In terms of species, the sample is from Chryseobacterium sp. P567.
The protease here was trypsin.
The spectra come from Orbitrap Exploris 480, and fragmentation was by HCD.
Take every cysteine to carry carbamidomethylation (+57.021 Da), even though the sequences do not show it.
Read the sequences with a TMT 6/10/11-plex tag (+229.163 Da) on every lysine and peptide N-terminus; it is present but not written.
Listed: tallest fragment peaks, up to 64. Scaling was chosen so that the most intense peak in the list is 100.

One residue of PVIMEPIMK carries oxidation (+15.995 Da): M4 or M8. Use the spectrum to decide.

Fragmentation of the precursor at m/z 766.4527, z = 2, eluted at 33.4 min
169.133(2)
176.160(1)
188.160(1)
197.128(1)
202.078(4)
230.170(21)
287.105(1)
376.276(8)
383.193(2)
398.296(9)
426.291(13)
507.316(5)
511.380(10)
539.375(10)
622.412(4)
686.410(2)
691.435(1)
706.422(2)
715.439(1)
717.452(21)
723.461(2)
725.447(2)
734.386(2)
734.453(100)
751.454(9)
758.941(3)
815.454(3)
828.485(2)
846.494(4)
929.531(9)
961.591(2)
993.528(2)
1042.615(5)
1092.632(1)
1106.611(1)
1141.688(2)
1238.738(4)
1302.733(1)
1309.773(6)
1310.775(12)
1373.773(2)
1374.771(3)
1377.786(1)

The modification is placed on M4, which gives PVIM[Oxidation]EPIMK. The ions y2 at 507.316, y4 at 717.452 and y5 at 846.494 fit M4 and not M8.

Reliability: confident, 99%
Marked peaks: whole tag 230.170, y1 376.276, a2 398.296, b2 426.291, y2 507.316, a3 511.380, b3 539.375, b4-CH4SO 622.412, b4 686.410, y4 717.452, parent-CH4SO++ 734.453, b5-CH4SO 751.454, b5 815.454, y5-H2O 828.485, y5 846.494, y6-CH4SO 929.531, b7-CH4SO 961.591, y6 993.528, y7-CH4SO 1042.615, b8-CH4SO 1092.632, y7 1106.611, y8-CH4SO 1141.688